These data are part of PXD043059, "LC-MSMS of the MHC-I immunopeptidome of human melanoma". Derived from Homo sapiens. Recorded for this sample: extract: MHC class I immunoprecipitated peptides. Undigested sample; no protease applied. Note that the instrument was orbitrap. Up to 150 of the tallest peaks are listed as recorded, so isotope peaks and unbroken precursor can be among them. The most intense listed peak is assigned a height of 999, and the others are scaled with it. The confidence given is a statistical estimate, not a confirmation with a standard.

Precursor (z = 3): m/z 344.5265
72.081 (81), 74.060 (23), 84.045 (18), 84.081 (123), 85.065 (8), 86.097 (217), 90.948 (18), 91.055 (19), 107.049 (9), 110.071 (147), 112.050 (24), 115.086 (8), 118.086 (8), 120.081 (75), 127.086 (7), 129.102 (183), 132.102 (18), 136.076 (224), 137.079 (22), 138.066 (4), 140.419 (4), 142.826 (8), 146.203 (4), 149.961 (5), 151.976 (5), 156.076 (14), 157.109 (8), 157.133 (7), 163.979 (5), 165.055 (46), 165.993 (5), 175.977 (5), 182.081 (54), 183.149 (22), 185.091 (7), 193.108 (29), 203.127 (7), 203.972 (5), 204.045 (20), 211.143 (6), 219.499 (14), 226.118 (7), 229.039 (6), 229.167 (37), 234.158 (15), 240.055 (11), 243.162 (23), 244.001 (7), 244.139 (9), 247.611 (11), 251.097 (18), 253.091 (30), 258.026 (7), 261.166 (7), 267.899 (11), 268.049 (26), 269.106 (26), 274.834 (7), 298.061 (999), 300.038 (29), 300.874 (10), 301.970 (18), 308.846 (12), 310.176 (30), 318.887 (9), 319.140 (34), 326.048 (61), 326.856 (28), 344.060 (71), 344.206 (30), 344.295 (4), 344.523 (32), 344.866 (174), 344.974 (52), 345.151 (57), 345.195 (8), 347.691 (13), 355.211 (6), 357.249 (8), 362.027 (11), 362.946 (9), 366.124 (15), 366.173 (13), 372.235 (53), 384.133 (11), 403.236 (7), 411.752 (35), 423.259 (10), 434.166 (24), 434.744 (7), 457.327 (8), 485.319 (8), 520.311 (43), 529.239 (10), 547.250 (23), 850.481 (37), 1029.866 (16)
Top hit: RSKLIDHY (0.99)
Modifications: none
Elemental formula: C46H74N14O13
Precursor mass error: +1.6 ppm
Matched intensity: 28%
Bonds covered: 6 of 7
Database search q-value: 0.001
Protein: Zinc finger protein 746 (ZNF746, Q6NUN9)
Location: 550-557
Identified fragments:
y1	182.08
y2	319.14
y3	434.17
y4	547.25
b2	244.14
b3	372.24
b4	485.32
b4++	243.16
b7	850.48
y4-H2O	529.24
b3-NH3	355.21
b4-H2O++	234.16
a4	457.33
prec+++	344.52
imm K-NH3	84.08
imm L/I	86.10
imm H	110.07
imm Y	136.08
imm Y 13C	137.08